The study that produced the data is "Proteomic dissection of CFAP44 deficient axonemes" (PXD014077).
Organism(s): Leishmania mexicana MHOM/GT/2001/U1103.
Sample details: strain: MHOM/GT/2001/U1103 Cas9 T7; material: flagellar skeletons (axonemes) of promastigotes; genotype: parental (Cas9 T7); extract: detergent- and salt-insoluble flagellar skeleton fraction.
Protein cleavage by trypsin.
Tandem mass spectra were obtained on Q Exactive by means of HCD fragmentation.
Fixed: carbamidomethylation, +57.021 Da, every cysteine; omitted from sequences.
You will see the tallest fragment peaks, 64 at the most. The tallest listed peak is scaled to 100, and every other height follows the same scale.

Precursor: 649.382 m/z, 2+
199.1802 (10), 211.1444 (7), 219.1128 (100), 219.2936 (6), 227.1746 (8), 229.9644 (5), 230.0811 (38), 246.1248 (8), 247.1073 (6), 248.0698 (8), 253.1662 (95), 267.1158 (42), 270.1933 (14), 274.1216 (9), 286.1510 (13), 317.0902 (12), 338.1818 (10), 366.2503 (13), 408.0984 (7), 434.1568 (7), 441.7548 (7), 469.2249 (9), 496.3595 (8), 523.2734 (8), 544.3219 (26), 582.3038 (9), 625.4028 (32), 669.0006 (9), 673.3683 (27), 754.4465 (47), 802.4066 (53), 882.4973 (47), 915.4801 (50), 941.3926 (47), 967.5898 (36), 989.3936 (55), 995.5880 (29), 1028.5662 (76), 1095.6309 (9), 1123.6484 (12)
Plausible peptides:
1) LRLLEEQLQR - confident
Modified residues: none | Calculated mass: 1296.7514 Da | Taxon: Leishmania mexicana | Measured neutral mass: 1296.749 Da | Order taken from the database: L1-R2
Labelled peaks:
544.32: y4
673.37: y5
802.41: y6
915.48: y7
1028.57: y8
270.19: b2
496.36: b4
625.40: b5
754.45: b6
882.50: b7
441.75: b7++
995.59: b8
1123.65: b9
286.15: y2-NH3
253.17: b2-NH3
366.25: b3-NH3
967.59: a8
199.18: internal LL-CO
227.17: internal LL